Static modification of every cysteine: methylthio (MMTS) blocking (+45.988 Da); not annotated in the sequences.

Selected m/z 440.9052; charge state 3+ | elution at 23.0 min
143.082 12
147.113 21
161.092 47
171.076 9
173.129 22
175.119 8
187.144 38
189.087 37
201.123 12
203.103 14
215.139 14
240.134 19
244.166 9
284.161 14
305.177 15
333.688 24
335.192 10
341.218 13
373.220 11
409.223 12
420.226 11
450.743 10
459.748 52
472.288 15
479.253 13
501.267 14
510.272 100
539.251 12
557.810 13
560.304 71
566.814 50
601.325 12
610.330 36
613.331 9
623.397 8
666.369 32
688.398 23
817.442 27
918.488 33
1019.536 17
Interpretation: TSLTTEKPQSTK 99%
Chemical formula: C55H97N15O22; Calculated monoisotopic mass: 1319.6933 Da; Error: +0.4 ppm; From protein: ATPase family AAA domain-containing protein 5 (Atad5, Q4QY64); Precursor neutral mass: 1319.694 Da; Residues whose order the peaks leave open: P8-Q9, S10-T11
Labelled peaks:
147.113  y1
335.192  y3
560.304  y5
688.398  y6
817.442  y7
409.223  y7 2+
918.488  y8
459.748  y8 2+
1019.536  y9
510.272  y9 2+
566.814  y10 2+
610.330  y11 2+
189.087  b2
450.743  y8-H2O 2+
501.267  y9-H2O 2+
557.810  y10-H2O 2+
601.325  y11-H2O 2+
171.076  b2-H2O
284.161  b3-H2O
161.092  a2
173.129  int SL-CO
187.144  int LT-CO
201.123  int SL
203.103  int TT
215.139  int LT

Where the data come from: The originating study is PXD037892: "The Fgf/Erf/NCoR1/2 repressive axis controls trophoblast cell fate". Organism: Mus musculus. Experimental condition: strain: TSGFP trophoblast stem cell line; material: trophoblast stem cells; genotype: Tbl1x-3xFlag overexpression; treatment: PD0325901; dose: 3 µM; extract: anti-FLAG co-immunoprecipitation of nuclear extract, on-bead digest; method: Orbitrap Fusion Lumos. Digested with trypsin. The experiment used HCD for fragmentation.